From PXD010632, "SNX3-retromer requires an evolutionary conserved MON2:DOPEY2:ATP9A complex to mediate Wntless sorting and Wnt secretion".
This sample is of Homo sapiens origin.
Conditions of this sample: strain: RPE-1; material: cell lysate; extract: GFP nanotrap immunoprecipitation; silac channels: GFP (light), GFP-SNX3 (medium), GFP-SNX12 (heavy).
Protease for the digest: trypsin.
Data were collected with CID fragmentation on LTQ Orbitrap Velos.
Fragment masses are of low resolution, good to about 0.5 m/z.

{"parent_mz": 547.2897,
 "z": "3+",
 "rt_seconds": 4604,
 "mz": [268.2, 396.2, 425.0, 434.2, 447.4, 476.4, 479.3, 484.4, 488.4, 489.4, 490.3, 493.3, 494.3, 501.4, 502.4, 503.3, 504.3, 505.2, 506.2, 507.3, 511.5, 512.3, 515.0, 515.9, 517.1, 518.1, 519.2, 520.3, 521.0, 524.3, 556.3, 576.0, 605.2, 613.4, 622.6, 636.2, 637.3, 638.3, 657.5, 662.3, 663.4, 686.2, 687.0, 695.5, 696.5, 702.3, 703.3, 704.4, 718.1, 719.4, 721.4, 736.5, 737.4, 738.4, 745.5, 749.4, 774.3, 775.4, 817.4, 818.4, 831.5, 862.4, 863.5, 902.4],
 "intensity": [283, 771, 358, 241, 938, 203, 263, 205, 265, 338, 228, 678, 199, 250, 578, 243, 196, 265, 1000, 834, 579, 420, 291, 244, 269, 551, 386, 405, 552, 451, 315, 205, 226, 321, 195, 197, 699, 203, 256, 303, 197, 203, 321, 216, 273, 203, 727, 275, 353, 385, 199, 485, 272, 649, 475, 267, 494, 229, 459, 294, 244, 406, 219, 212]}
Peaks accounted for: y2 at 268.2 | y3 at 396.2 | y7++ at 434.2 | b8++ at 502.4 | y4 at 524.3 | b4 at 556.3 | y5 at 637.3 | y5 isotope at 638.3 | b11++ at 687.0 | b5 at 703.3 | b5 isotope at 704.4 | b12-H2O++ or y6-NH3 at 721.4 | y6 at 738.4 | b6 at 774.3 | b6 isotope at 775.4 | b7 at 902.4
Suggested sequence: K(+4)YEMFAQTLQQSR(+6)
Confidence: 99%
Molecular formula: C65[13C]6H108[2H]4N20O22S
Error: +2.4 ppm
Explained intensity: 28%
Backbone bonds with an ion: 8 of 12
Neutral mass: 1638.847 Da